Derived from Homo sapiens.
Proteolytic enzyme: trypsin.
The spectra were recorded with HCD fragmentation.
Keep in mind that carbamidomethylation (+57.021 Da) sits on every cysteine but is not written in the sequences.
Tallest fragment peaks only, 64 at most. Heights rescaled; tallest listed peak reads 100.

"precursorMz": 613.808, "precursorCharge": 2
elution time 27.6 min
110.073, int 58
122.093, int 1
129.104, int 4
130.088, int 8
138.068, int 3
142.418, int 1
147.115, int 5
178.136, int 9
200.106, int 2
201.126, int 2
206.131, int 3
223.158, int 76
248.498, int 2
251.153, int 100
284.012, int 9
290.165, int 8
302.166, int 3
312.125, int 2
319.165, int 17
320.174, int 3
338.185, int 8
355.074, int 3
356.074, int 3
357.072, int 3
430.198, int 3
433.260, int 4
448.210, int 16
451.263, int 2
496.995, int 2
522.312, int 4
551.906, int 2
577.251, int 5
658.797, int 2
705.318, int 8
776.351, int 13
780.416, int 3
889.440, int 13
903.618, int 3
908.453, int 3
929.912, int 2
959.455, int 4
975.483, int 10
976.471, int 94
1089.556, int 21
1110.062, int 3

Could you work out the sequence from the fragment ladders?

The precursor's neutral mass is 1225.601 Da, given m/z 613.808 and charge 2+.

y series read C-terminus first; origin at water plus a proton (19.018):
y1 147.115: +128.097 = K
y3 319.165: +172.050 = a gap that could be D + G
y4 448.210: +129.045 = a gap consistent with E
y5 577.251: +129.041 = E
y6 705.318: +128.067 = Q
y7 776.351: +71.033 = A
y8 889.440: +113.089 = L/I
y9 976.471: +87.031 = S
y10 1089.556: +113.085 = L/I
Subtract the last y ion from the whole peptide (MH+): 137.05 = H

Series: b; read from: N-terminus; start: a proton (1.007):
b2 251.153: +250.146 = a gap that could be H + L/I
b3 338.185: +87.032 = S
b5 522.312: +184.127 = a gap that could be A + L/I
b? 908.453: +386.141 = a gap of unknown composition
Between the last b ion and the whole peptide (MH+ - H2O): 300.15 = a gap of unknown composition

The steps fix HLSLAQE<gap 129.045><gap 172.050>K, where a mass stands for residues that they leave open. L is written for L/I.

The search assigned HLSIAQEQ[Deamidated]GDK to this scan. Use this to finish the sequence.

129.045 Da is Q[Deamidated], whose residues add up to 129.043.
172.050 Da is GD, whose residues add up to 172.048.
The whole peptide comes to 1225.594 Da, against 1225.601 measured.

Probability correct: 0.99
Identified fragments: 147.115 is y1; 319.165 is y3; 448.210 is y4; 577.251 is y5; 705.318 is y6; 776.351 is y7; 889.440 is y8; 976.471 is y9; 1089.556 is y10; 251.153 is b2; 338.185 is b3; 522.312 is b5; 908.453 is b8; 129.104 is y1-18; 130.088 is y1-17; 430.198 is y4-18; 959.455 is y9-17; 320.174 is b3-18; 433.260 is b4-18; 223.158 is a2; 200.106 is AQ internal; 201.126 is LS internal; 110.073 is imm(H)